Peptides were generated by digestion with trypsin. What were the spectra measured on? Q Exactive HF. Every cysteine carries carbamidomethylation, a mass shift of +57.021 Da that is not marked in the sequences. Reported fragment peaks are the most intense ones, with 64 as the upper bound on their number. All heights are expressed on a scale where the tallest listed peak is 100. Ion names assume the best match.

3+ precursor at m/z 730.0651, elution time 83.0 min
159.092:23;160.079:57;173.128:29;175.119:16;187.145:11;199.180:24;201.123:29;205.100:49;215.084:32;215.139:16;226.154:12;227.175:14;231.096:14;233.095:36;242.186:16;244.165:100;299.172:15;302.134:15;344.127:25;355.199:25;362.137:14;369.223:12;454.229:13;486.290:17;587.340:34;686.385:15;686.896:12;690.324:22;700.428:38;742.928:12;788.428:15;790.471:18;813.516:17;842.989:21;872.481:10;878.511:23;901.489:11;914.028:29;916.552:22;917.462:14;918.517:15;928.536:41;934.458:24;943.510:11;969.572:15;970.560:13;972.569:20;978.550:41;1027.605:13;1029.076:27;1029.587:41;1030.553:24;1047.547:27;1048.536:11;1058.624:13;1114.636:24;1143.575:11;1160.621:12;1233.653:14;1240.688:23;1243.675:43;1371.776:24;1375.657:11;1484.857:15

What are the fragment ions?
y2+ +PK (244.165); y4+ +LE (486.290); y5+ +T (587.340); y6+ +L (700.428); y7+ +I (813.516); y8+ +D (928.536); y9+ +V (1027.605); y10+ +S (1114.636); y11+ +E (1243.675); y12+ +K (1371.776); y12++ (686.385); y13+ +L (1484.857); y13++ (742.928); y15++ +TV (842.989); y16++ +A (878.511); y17++ +A (914.028); y18++ +E (978.550); y19++ +T (1029.076); b2+ +MT (233.095); b3+ +E (362.137); y2-H2O+ (226.154); y3-H2O+ (355.199); b2-H2O+ (215.084); b3-H2O+ (344.127); b11-H2O+ (1143.575); a2+ (205.100); TV-CO internal (173.128); LT-CO internal (187.145); IL-CO internal (199.180); TV internal (201.123); LT internal (215.139); IL internal (227.175); TE internal (231.096); LK internal (242.186); TEA internal (302.134); y19++ iso1 (1029.587)

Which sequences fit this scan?
MTEAATVLKESVDILTLEPK
Chance of being right: 0.99